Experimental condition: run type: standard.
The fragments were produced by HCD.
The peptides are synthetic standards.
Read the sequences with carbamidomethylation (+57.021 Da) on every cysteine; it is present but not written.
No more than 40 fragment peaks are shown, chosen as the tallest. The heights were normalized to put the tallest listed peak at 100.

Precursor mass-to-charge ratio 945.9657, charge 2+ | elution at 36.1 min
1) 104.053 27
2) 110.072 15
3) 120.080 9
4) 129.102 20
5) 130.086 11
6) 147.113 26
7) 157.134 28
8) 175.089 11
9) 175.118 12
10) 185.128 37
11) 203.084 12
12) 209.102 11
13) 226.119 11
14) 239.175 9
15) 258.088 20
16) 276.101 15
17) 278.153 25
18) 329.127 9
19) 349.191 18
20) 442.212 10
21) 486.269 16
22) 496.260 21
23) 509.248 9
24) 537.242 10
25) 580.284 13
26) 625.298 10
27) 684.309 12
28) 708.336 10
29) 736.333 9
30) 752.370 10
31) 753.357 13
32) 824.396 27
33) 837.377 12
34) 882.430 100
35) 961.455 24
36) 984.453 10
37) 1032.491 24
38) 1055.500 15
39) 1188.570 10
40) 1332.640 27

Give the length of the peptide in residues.
Its length is 19 residues.

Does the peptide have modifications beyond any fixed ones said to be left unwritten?
The answer is no.

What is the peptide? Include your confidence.
LAMGSVGSGVAHAQEFAMK
Conf.: firm

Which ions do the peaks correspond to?
104.05 -> imm. M; 110.07 -> imm. H; 120.08 -> imm. F; 129.10 -> y1-H2O; 130.09 -> y1-NH3; 147.11 -> y1; 157.13 -> a2; 175.09 -> AM-CO internal; 185.13 -> b2; 203.08 -> AM internal; 209.10 -> AH internal; 276.10 -> MGS internal; 278.15 -> y2; 349.19 -> y3; 442.21 -> b5-H2O; 496.26 -> y4; 625.30 -> y5; 736.33 -> y6-NH3; 753.36 -> y6; 824.40 -> y7; 961.46 -> y8; 1032.49 -> y9; 1188.57 -> y11; 1332.64 -> y13

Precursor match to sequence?
m/z (calc) = 945.9637; error = +2.1 ppm.

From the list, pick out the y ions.
y1, y2, y3, y4, y5, y6, y7, y8, y9, y11 and y13.

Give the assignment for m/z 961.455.
The peak at m/z 961.455 is assigned to y8, which represents the last 8 residues (HAQEFAMK), charge 1+.